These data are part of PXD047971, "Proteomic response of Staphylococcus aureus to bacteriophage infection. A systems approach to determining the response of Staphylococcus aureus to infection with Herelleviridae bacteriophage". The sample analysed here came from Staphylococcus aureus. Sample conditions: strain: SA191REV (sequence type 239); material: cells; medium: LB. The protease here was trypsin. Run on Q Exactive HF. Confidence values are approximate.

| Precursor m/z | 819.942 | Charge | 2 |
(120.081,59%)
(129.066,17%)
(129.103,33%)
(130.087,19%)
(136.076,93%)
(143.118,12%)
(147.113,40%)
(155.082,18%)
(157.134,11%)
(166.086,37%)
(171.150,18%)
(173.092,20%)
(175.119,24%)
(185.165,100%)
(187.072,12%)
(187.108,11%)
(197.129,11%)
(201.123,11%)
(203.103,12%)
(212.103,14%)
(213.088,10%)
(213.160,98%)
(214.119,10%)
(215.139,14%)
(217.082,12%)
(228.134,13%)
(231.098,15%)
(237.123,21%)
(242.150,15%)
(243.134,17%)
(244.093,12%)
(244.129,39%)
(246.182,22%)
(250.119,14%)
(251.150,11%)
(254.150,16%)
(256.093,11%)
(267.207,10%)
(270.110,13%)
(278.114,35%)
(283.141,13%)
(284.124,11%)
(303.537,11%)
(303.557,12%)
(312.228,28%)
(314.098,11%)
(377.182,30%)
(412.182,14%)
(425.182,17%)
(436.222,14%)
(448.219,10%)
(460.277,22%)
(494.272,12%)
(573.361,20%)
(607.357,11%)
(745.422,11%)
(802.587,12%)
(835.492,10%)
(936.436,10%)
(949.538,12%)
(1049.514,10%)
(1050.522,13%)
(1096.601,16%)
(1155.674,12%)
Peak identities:
m/z 147.113: y1 +K
m/z 246.182: y2 +V
m/z 460.277: y4 +DV
m/z 573.361: y5 +I
m/z 835.492: y7 +YV
m/z 949.538: y8 +N
m/z 1096.601: y9 +F
m/z 129.066: b2 +GA
m/z 129.103: y1-H2O
m/z 130.087: y1-NH3
m/z 283.141: b4-H2O
m/z 412.182: b5-H2O
m/z 244.129: int(AAT)
m/z 377.182: int(NYV)
m/z 425.182: int(FNY)
m/z 120.081: Imm-F
m/z 136.076: Imm-Y
Peptide: GAATELFNYVIDVVK - near certain
PTMs: none
Chemical formula: C76H119N17O23
Monoisotopic mass: 1637.8665 Da
Intensity explained: 36%
Bonds covered: 8 of 14
Precursor neutral mass: 1637.869 Da